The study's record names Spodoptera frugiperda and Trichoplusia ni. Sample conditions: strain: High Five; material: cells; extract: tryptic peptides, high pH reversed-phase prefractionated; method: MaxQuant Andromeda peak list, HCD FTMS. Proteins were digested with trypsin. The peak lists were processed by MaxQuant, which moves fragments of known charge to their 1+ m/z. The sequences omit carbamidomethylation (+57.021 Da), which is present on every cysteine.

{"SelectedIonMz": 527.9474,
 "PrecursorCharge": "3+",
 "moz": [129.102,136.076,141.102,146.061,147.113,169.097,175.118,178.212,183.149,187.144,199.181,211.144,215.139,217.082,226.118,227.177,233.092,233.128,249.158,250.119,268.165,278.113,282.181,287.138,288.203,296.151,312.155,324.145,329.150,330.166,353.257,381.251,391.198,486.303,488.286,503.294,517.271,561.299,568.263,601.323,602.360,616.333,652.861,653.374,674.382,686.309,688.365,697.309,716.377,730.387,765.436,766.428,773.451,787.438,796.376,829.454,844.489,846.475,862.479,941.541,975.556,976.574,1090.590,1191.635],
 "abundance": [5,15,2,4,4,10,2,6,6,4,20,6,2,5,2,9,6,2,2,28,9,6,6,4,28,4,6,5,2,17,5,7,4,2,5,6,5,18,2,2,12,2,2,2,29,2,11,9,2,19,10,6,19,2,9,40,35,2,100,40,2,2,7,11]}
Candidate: NYLTDLPYVNNKK
Conf.: firm, 99%
Alternative assignments: none in contention
Molecular formula: C72H112N18O22; Calculated mass: 1580.8199 Da; Error: +0.3 ppm; Explained intensity: 37%; Bonds covered: 9 of 12; Observed mass: 1580.820 Da; Order taken from the database: N1-Y2, N10-K12
Fragment matches:
129.102,y1-H2O
136.076,Y immonium
147.113,y1
250.119,a2
278.113,b2
312.155,internal LTD-H2O
330.166,internal LTD
391.198,b3
488.286,y8++
503.294,y4
602.360,y5
652.861,y11++
716.377,internal PYVNNK
765.436,y6
862.479,y7
975.556,y8
1090.590,y9
1191.635,y10